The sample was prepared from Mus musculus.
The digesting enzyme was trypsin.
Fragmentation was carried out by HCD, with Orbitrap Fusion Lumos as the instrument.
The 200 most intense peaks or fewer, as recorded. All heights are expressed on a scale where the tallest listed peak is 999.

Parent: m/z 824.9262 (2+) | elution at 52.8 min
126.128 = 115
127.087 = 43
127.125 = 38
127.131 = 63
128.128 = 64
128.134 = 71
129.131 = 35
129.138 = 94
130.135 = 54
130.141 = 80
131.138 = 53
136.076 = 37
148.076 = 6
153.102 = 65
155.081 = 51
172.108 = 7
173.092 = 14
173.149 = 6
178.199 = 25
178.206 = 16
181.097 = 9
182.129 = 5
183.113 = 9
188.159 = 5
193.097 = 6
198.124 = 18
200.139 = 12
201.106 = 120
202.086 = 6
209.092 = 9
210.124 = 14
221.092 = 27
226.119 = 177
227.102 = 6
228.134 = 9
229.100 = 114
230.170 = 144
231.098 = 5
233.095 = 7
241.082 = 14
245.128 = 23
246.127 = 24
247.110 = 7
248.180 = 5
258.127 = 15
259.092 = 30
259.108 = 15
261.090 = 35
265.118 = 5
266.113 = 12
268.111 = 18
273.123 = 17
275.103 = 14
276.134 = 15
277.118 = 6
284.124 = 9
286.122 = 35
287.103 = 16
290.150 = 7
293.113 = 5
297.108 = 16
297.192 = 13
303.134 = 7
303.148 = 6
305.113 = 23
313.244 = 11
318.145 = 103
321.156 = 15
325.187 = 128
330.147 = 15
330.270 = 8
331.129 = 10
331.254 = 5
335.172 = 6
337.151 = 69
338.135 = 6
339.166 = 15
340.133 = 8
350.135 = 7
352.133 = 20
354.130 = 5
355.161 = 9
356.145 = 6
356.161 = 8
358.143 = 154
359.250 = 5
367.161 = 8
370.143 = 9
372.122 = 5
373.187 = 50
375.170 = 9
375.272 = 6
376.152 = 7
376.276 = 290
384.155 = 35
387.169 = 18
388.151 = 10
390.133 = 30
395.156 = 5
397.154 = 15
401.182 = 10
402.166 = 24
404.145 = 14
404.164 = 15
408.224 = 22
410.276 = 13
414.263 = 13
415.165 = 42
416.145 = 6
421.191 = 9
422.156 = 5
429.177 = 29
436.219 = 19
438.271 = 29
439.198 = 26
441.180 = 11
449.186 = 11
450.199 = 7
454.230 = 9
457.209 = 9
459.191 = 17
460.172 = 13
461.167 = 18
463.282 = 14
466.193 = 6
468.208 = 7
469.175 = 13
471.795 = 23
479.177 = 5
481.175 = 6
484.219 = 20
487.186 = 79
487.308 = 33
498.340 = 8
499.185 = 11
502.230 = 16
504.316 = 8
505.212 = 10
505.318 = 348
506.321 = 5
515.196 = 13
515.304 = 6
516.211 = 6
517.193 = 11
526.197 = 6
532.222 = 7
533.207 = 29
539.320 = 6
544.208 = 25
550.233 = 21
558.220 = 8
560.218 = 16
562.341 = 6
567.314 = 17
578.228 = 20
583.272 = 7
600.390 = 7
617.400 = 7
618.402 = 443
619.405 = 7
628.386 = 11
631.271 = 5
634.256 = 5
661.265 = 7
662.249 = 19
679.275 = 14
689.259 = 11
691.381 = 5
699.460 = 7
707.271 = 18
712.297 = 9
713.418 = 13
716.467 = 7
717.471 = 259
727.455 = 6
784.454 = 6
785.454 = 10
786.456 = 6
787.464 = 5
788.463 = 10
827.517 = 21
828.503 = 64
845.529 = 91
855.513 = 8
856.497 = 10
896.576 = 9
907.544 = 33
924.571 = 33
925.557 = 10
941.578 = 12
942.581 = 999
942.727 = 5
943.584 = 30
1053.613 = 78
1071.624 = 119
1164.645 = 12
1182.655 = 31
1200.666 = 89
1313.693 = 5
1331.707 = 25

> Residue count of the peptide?
12 residues long.

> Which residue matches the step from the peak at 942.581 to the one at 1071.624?
They sit 129.043 apart, and that matches glutamate (E) (residue mass 129.043).

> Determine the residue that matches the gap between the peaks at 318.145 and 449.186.
The spacing of 131.041 matches methionine (M), whose residue mass is 131.040.

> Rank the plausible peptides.
YGPMEEPQVIEK[TMT6plex] [very high]

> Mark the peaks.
{"376.276": "y1", "505.318": "y2", "618.402": "y3", "717.471": "y4", "845.529": "y5", "942.581": "y6", "471.795": "y6^2", "1071.624": "y7", "1200.666": "y8", "1331.707": "y9", "221.092": "b2", "318.145": "b3", "449.186": "b4", "578.228": "b5", "707.271": "b6", "359.250": "y1-17", "487.308": "y2-18", "600.390": "y3-18", "699.460": "y4-18", "827.517": "y5-18", "828.503": "y5-17", "924.571": "y6-18", "925.557": "y6-17", "463.282": "y6-17^2", "1053.613": "y7-18", "1182.655": "y8-18", "1313.693": "y9-18", "560.218": "b5-18", "689.259": "b6-18", "193.097": "a2", "290.150": "a3", "421.191": "a4", "550.233": "a5", "679.275": "a6", "127.087": "internal GP-28", "155.081": "internal GP", "198.124": "internal PQ-28", "200.139": "internal QV-28", "201.106": "internal PM-28", "209.092": "internal EP-18", "226.119": "internal PQ", "227.102": "internal EP", "228.134": "internal QV", "229.100": "internal PM", "231.098": "internal EE-28", "233.095": "internal ME-28", "241.082": "internal EE-18", "259.092": "internal EE", "261.090": "internal ME", "286.122": "internal GPM", "325.187": "internal PQV", "337.151": "internal EPQ-18", "338.135": "internal EEP-18", "340.133": "internal PME-18", "355.161": "internal EPQ", "356.145": "internal EEP", "358.143": "internal PME", "372.122": "internal MEE-18", "390.133": "internal MEE", "415.165": "internal GPME", "438.271": "internal PQVI", "454.230": "internal EPQV", "487.186": "internal PMEE", "567.314": "internal PQVIE", "712.297": "internal PMEEPQ", "136.076": "imm(Y)", "230.170": "tag ion", "126.128": "reporter ion", "127.125": "reporter ion", "127.131": "reporter ion", "128.128": "reporter ion", "128.134": "reporter ion", "129.131": "reporter ion", "129.138": "reporter ion", "130.135": "reporter ion", "130.141": "reporter ion", "131.138": "reporter ion", "506.321": "y2+i", "619.405": "y3+i", "943.584": "y6+i"}